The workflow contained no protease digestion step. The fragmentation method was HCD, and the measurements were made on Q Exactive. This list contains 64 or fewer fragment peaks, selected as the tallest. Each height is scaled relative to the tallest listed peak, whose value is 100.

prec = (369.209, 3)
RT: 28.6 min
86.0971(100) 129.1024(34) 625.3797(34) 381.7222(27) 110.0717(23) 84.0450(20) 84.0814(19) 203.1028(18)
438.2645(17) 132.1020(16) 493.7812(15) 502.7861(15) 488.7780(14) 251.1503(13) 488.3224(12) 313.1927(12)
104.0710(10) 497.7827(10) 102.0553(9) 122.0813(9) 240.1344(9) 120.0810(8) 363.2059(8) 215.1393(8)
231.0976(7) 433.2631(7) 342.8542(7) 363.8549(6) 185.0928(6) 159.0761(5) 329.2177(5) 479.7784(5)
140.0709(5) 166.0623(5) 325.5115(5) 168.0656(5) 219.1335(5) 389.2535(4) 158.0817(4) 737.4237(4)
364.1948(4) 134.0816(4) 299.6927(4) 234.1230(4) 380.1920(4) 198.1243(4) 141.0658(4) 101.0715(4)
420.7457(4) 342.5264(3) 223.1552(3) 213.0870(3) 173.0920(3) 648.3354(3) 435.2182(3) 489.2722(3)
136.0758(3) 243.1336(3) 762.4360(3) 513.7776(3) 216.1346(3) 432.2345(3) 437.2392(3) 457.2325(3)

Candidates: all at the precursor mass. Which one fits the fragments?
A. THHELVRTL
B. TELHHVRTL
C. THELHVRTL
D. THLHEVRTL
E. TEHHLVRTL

B (TELHHVRTL). Ion types: b and y; matched: 5 for A, 11 for B, 7 for C, 5 for D and 7 for E.

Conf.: 99%
Identified fragments:
E-H2O immonium 84.05
L/I immonium 86.10
E immonium 102.06
H immonium 110.07
y1 132.10
a2 203.10
b2-H2O 213.09
y2-H2O 215.14
int. LH-CO 223.16
b2 231.10
int. EL 243.13
int. LH 251.15
y5++ 313.19
precursor-H2O+++ 363.21
int. ELH 380.19
y6++ 381.72
y3 389.25
b7++ 437.24
y7++ 438.26
y4 488.32
y8-H2O++ 493.78
y8++ 502.79
y5 625.38
y6 762.44